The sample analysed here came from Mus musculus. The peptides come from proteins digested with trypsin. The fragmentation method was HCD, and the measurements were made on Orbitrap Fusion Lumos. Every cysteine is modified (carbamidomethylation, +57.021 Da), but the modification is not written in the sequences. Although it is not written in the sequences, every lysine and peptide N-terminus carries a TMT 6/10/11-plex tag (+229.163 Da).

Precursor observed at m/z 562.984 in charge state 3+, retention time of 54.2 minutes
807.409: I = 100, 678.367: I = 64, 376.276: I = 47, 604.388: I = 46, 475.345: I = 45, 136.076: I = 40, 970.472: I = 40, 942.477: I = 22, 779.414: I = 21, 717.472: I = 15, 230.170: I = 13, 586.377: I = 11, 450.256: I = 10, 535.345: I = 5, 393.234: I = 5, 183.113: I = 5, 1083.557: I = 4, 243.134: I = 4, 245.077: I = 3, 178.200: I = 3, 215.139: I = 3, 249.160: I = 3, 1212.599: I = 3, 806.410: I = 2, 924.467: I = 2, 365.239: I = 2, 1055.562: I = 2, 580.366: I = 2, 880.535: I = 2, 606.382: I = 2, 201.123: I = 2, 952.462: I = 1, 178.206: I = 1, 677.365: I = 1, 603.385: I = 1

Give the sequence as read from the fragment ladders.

The precursor ion (m/z 562.984, charge 3+) has a neutral mass of 1685.930 Da.

The y ions, taken from the C-terminus, build up from water plus a proton (19.018):
y1 376.276: +357.258 = K(+229.16)
y2 475.345: +99.069 = V
y3 604.388: +129.043 = E
y4 717.472: +113.084 = L/I
y5 880.535: +163.063 = Y
Subtracting the last y ion from MH+: 806.40 = an unread stretch

Series: b; read from: N-terminus; start: a proton (1.007):
b1 393.234: +392.227 = Y with the terminal +229.16
b2 450.256: +57.022 = G
b4 678.367: +228.111 = perhaps D + L/I, or E + V, or M + P (order unknown)
b5 807.409: +129.042 = E
b6 970.472: +163.063 = Y
b7 1083.557: +113.085 = L/I
b8 1212.599: +129.042 = E
MH+ - H2O - last b ion: 456.33 = perhaps K(+229.16) + V (order unknown)

Sequence with mass gaps: YG(228.111 Da)EYLEVK. L stands for leucine or isoleucine, which have the same mass.

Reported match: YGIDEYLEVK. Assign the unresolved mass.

228.111 Da is ID, whose residues add up to 228.111.
Peptide mass: 1685.928 Da (calculated).

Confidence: high, 99%
Explained peaks:
- 136.076: imm. Y
- 215.139: internal LE-CO
- 230.170: tag ion
- 243.134: internal LE
- 245.077: internal DE
- 365.239: a1
- 376.276: y1
- 393.234: b1
- 450.256: b2
- 475.345: y2
- 535.345: a3
- 586.377: y3-H2O
- 604.388: y3
- 678.367: b4
- 717.472: y4
- 779.414: a5
- 807.409: b5
- 880.535: y5
- 942.477: a6
- 952.462: b6-H2O
- 970.472: b6
- 1055.562: a7
- 1083.557: b7
- 1212.599: b8